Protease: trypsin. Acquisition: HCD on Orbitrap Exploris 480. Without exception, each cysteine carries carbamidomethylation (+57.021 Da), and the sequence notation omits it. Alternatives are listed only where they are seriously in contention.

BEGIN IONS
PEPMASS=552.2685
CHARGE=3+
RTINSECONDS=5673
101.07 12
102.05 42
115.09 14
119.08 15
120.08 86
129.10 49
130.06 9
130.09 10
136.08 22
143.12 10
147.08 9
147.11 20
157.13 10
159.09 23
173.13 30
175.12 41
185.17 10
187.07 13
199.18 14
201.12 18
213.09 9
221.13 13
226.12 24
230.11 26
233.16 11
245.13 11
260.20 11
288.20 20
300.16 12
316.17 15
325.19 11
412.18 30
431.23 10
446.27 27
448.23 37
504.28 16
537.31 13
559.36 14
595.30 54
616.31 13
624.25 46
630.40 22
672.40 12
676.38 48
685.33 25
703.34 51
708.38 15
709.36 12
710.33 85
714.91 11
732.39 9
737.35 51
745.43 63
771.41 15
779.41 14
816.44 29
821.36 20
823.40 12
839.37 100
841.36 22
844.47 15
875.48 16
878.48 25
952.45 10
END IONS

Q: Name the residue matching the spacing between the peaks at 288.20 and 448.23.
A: The peaks are 160.03 apart, matching cysteine (C) with carbamidomethylation with residue mass 160.03.

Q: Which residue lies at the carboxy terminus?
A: Arginine (R).

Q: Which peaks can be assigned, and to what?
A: {"y1 +R": 175.12, "y2 +L": 288.20, "y3 +C": 448.23, "y4 +F": 595.30, "y5 +D": 710.33, "y6 +E": 839.37, "y7 +I": 952.45, "b6": 616.31, "b7 +S": 703.34, "y6-H2O": 821.36, "b7-H2O": 685.33, "int. PFA": 316.17, "imm(E)": 102.05, "imm(F)": 120.08}

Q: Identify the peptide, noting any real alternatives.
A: GDKPFASIEDFCLR [very high]

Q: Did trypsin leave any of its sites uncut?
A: Missed sites: 0.

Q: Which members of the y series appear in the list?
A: y1, y2, y3, y4, y5, y6 and y7.

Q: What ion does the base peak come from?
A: The ion y6 accounts for m/z 839.37: the last 6 residues (EDFCLR), charge 1+.